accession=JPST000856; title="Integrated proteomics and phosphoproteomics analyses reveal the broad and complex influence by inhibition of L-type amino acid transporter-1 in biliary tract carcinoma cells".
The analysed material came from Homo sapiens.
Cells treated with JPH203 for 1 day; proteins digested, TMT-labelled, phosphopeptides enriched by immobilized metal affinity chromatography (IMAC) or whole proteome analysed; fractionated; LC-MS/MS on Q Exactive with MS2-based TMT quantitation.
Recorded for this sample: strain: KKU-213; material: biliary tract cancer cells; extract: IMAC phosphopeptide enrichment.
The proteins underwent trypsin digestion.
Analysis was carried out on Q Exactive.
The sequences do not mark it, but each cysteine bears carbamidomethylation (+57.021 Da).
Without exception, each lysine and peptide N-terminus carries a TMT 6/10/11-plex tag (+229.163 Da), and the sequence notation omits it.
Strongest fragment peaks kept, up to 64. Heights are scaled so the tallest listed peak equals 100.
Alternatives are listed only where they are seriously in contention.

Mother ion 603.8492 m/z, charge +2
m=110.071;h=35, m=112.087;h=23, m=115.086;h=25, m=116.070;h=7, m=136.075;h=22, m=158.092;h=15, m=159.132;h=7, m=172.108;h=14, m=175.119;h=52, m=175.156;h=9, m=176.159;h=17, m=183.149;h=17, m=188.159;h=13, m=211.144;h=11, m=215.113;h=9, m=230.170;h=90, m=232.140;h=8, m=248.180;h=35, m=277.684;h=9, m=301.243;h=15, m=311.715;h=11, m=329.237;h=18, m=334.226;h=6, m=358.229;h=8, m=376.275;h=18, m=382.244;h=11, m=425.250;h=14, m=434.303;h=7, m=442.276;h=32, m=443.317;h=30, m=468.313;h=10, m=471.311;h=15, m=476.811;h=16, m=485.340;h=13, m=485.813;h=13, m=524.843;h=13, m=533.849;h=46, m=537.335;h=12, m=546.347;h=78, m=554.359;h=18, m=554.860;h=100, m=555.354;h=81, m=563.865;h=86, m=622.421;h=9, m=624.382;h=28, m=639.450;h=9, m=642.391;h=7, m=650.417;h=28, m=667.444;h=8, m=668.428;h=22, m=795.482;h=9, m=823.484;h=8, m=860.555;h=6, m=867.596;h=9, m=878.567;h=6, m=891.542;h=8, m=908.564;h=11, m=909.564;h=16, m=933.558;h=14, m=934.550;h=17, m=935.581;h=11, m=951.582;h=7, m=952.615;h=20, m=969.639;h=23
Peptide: VRS[Phospho]LPLGR (0.99)
Precursor mass error: -0.8 ppm | Explained intensity: 40% | Cleavages seen: 6 of 7 | Neutral mass: 1205.684 Da
Assignments: imm. R-17 (112.09), y1-17 (158.09), y1 (175.12), y2-17 (215.11), intact tag (230.17), y2 (232.14), a1 (301.24), b1 (329.24), b4-98(2+) (334.23), y4-17 (425.25), y4 (442.28), b2-17 (468.31), b2 (485.34), b3-98 (554.36), p-98(2+) (554.86), y5 (555.35), y6-98 (624.38), b4-98 (667.44)